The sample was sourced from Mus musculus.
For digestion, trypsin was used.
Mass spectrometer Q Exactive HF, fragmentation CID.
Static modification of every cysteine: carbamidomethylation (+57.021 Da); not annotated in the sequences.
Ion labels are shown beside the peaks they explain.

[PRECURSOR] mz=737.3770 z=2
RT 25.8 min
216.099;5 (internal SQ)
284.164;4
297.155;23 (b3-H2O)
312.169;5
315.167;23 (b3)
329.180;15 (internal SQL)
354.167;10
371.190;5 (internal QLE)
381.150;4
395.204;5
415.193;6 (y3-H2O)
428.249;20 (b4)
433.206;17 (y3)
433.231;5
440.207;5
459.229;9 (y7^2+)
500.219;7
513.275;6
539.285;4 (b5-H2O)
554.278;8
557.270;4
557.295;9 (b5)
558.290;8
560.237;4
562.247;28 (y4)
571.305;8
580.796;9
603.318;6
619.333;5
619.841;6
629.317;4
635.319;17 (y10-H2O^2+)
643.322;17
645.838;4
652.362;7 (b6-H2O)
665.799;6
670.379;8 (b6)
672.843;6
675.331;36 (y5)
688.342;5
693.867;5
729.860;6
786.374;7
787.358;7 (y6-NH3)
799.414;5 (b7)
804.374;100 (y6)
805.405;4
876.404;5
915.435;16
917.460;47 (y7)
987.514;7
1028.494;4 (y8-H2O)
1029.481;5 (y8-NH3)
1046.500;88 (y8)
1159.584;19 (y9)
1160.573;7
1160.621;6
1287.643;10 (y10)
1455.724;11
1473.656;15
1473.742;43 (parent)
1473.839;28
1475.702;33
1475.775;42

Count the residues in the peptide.
A total of 12 residues.

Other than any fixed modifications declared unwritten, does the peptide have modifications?
No modifications to list.

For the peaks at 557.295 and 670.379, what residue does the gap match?
Gap of 113.084 observed, consistent with residue mass 113.084 for leucine or isoleucine (L/I).

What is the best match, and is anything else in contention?
- VSQLEIELEEER (99%)

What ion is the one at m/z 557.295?
m/z 557.295 is b5: the first 5 residues (VSQLE), charge 1+.

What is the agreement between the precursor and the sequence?
The m/z should be 737.3752 in theory, so the error is +2.4 ppm.